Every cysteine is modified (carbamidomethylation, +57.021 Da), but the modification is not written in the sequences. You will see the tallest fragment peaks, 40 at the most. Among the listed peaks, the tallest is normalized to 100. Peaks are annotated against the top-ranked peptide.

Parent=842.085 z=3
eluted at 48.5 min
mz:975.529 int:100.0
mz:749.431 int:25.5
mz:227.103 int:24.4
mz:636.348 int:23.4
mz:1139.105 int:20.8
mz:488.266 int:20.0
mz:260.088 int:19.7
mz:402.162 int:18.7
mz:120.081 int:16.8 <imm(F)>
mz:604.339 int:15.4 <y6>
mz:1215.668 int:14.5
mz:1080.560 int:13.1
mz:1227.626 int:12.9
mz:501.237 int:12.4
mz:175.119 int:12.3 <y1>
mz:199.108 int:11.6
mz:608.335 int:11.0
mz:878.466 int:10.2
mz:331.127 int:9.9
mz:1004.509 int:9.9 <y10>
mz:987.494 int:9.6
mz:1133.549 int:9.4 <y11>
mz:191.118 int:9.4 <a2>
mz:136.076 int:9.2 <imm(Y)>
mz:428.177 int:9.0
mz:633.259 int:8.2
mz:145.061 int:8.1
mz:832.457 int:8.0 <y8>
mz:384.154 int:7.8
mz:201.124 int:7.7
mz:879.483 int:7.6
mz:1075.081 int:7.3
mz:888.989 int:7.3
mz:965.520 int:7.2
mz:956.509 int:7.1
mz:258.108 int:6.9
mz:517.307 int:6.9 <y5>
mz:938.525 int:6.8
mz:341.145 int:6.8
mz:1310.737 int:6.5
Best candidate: AFPDQYESIQVLEGDGK[Carbamyl]SVGSVR (confidence 40%) or anything else (confidence 60%)

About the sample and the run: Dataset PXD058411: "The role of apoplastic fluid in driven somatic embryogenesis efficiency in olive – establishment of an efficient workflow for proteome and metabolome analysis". Source organism: Olea europaea subsp. europaea. Recorded for this sample: strain: cultivar Galega vulgar, embryogenic line; material: conditioned culture medium (secretome). Proteolytic enzyme: trypsin. Mass spectrometer used: Orbitrap Exploris 240.